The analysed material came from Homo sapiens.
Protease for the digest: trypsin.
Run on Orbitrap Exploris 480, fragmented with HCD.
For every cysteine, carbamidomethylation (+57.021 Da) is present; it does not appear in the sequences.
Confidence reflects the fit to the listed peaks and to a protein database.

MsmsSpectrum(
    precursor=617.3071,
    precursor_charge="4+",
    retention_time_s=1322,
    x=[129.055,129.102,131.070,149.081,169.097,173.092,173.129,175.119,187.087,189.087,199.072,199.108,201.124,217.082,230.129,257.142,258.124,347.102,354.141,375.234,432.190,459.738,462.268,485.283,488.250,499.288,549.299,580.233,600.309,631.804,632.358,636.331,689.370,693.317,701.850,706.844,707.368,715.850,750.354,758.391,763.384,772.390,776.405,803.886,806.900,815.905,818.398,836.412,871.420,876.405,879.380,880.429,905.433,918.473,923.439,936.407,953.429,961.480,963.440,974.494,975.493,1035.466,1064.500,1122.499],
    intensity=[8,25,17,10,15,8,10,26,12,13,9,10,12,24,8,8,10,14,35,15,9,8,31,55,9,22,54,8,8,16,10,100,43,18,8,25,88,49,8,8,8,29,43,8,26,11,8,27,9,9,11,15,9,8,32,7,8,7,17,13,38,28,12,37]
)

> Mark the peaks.
y1 +R (175.119), y3 +SI (375.234), y4 +S (462.268), y5 +S (549.299), y6 +S (636.331), y7 +A (707.368), y8 +E (836.412), y9 +S (923.439), b2 +TD (217.082), b3 +H (354.141), b5 +PE (580.233), b6 +I (693.317), b8 +GE (879.380), b9 +G (936.407), b10 +K (1064.500), b12^2+ +PT (631.804), b14^2+ +PA (715.850), b15^2+ +L (772.390), b16^2+ +S (815.905), b17^2+ +E (880.429), y8-18 (818.398), y9-18 (905.433), b2-18 (199.072), b14-18^2+ (706.844), b15-18^2+ (763.384), b16-18^2+ (806.900), b17-18^2+ (871.420), a2 (189.087), internal-PA (169.097), internal-LS-28 (173.129), internal-PT (199.108), internal-LS (201.124)

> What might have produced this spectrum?
TDHPEIGEGKPTPALSEASSSSIR (prob. 0.99)

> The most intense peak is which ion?
That's y6 at m/z 636.331, in other words the last 6 residues (SSSSIR), charge 1+.

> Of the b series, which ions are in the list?
b2, b3, b5, b6, b8, b9, b10, b12, b14, b15, b16 and b17.

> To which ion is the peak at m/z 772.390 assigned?
m/z 772.390 is assigned as b15^2+, that is, the first 15 residues (TDHPEIGEGKPTPAL), charge 2+.

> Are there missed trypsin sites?
There are none.